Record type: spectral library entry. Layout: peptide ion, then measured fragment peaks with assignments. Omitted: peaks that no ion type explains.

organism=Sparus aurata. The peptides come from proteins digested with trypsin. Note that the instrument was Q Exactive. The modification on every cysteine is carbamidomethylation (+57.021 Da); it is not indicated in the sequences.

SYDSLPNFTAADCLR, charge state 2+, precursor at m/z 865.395
136.076, 1036 immonium Y
203.066, 571 int DS
212.102, 714 int PN
223.107, 2433 a2
251.102, 1356 b2
279.097, 554 int YD
366.129, 1575 b3
435.150, 992 b4-H2O
448.233, 1209 y3
453.160, 865 b4
634.295, 639 y5
953.450, 714 y8
1164.542, 10000 y10
Confidence in the match: 99%